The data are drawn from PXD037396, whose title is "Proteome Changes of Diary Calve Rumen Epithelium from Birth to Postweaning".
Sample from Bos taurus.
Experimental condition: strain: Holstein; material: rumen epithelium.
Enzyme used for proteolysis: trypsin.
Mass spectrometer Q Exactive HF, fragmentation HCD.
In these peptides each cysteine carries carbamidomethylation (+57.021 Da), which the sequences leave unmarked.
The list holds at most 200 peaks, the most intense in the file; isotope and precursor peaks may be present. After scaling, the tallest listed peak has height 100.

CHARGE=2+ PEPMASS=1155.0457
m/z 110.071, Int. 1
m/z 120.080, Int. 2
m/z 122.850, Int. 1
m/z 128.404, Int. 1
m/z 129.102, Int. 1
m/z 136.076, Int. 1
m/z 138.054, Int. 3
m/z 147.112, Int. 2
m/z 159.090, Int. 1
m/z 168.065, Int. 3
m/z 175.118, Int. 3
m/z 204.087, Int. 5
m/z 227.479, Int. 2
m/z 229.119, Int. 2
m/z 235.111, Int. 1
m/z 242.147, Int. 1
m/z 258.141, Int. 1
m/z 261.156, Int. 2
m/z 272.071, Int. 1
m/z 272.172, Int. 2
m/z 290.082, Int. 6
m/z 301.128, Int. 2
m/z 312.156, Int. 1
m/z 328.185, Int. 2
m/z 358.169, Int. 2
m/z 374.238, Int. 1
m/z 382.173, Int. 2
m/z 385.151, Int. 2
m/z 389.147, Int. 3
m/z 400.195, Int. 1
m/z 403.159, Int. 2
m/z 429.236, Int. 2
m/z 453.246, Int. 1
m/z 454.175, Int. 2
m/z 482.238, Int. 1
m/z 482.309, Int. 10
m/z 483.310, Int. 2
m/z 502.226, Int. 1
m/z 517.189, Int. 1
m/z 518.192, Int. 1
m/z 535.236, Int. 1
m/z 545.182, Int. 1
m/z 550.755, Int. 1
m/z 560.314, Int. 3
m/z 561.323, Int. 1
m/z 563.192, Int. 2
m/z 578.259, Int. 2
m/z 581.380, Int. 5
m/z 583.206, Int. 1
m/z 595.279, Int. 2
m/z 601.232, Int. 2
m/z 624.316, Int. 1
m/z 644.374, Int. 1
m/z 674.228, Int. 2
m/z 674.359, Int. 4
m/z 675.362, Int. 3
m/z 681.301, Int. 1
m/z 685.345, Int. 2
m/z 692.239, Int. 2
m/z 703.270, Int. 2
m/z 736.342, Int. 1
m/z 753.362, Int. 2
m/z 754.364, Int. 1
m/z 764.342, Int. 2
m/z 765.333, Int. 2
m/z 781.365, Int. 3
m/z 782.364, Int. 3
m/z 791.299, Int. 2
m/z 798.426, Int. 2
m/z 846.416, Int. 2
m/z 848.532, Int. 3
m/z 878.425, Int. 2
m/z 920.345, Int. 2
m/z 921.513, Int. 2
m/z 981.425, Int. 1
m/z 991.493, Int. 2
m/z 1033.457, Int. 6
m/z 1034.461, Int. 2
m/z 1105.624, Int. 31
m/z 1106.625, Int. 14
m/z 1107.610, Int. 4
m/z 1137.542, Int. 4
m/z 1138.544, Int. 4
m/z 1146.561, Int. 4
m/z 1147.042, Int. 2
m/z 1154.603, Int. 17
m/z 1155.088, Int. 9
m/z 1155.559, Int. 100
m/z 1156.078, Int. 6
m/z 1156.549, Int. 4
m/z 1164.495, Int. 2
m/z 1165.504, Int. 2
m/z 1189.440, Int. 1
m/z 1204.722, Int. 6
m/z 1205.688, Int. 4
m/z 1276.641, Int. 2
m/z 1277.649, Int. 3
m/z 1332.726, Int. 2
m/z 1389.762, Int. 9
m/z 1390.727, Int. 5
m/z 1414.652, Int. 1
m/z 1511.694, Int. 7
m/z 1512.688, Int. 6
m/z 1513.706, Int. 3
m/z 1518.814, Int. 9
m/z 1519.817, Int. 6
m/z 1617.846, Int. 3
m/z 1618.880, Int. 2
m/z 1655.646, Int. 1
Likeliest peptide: ECICEVEGQVPCPAVVPLPR, probability 90%
Calculated mass: 2308.1014 Da | Error: -10.6 ppm | Matched intensity: 31% | Cleavages seen: 13 of 19 | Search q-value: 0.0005 | From protein: Small ribosomal subunit protein mS25 (MRPS25, P82669) | Protein positions: 138-157 | Taxon: Bos taurus | Order not fixed by the main ion series: E1-C2, Q9-V10, P11-C12, P13-V15, P17-L18
Fragment matches: y1 = 175.118 | internal EV = 229.119 | b2-H2O = 272.071 | y2 = 272.172 | b2 = 290.082 | b3-H2O = 385.151 | internal CEV = 389.147 | b3 = 403.159 | y4 = 482.309 | y4 isotope = 483.310 | internal CEVE = 518.192 | b4-H2O = 545.182 | b4 = 563.192 | y5 = 581.380 | internal PCPAVV = 624.316 | b5-H2O = 674.228 | b5 = 692.239 | b6 = 791.299 | y8 = 848.532 | b7 = 920.345 | y10 = 1105.624 | y10 isotope = 1106.625 | precursor-NH3++ = 1146.561 | y12 = 1332.726 | y13 = 1389.762 | y14 = 1518.814 | y14 isotope = 1519.817 | y15 = 1617.846